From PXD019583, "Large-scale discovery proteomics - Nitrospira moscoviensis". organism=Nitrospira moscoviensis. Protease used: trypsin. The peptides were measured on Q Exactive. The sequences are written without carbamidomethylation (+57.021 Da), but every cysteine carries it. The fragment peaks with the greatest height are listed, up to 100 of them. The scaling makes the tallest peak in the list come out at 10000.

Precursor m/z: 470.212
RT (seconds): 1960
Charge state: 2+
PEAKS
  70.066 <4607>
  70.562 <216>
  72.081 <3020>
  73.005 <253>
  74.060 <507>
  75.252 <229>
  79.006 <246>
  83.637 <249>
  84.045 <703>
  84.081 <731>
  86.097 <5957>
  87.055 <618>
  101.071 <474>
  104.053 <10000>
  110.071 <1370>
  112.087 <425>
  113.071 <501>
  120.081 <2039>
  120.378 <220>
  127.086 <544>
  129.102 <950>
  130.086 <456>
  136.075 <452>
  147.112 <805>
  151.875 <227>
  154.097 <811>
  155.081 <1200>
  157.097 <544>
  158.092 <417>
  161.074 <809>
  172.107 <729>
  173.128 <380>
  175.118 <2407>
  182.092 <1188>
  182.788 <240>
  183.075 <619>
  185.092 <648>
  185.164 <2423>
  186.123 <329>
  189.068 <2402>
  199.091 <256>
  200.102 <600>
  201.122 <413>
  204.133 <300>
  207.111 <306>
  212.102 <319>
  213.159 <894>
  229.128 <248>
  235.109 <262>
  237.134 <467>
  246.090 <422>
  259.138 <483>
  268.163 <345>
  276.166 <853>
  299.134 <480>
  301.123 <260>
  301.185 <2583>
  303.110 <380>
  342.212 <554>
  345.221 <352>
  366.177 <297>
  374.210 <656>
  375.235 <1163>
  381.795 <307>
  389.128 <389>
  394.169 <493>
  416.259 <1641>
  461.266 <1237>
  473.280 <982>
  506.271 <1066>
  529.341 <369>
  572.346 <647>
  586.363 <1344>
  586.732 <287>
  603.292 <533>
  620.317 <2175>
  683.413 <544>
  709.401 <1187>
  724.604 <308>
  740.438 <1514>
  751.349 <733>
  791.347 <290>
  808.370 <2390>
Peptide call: MGMNMVTR
Match confidence: confident, 99%
Other possibilities: none in contention
Modifications: none | Chemical formula: C36H66N12O11S3 | Intensity explained: 37% | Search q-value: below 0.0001 | Protein match: 6-phosphogluconate dehydrogenase (Decarboxylating) (gnd, A0A0K2GAZ1) | Organism: Nitrospira moscoviensis | Neutral mass: 938.409 Da | Residues the ladder does not order: none
Labelled peaks:
104.05,Imm-M
72.08,Imm-V
175.12,y1
189.07,b2
808.37,y7
620.32,y5
375.24,y3
506.27,y4
276.17,y2
161.07,a2
751.35,y6
87.06,Imm-N
603.29,y5-NH3
74.06,Imm-T
259.14,y2-NH3
112.09,Imm-R-NH3
158.09,y1-NH3
303.11,internal GMN
791.35,y7-NH3